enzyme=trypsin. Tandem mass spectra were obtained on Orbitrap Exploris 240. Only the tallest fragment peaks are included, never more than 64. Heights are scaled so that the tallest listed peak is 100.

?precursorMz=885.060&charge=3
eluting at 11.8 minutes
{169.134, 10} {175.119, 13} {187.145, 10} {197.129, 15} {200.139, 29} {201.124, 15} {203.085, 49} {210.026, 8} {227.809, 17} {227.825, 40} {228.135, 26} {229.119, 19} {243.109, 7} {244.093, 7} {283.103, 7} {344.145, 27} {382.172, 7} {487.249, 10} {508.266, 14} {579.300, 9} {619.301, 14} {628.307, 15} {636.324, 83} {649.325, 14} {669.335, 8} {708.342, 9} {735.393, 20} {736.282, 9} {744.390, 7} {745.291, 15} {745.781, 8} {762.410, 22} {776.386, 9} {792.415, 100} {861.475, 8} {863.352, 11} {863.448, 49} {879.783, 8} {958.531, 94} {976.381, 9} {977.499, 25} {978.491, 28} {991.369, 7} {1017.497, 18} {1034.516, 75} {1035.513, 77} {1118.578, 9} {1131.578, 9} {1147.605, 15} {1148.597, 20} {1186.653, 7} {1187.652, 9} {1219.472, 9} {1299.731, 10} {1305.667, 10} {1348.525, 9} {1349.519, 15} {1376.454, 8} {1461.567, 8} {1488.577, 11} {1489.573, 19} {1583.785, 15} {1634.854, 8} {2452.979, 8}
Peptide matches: {"LDDMSYHNNEEGTLGNAGVGAFWR": "99%"}
Chemical formula: C114H165N33O39S
Matched intensity: 53%
Ion assignments: y1 (175.119) | y3 (508.266) | y4 (579.300) | y5 (636.324) | y6 (735.393) | y7 (792.415) | y8 (863.448) | y9 (977.499) | y10 (1034.516) | y11 (1147.605) | y13 (1305.667) | b2 (229.119) | b3 (344.145) | b8 (976.381) | b10 (1219.472) | b11 (1348.525) | y5-NH3 (619.301) | y10-NH3 (1017.497) | b13-H2O (1488.577) | a2 (201.124) | AGV internal (228.135) | GNA internal (243.109) | NE internal (244.093) | y10 13C (1035.513) | b13-H2O 13C (1489.573)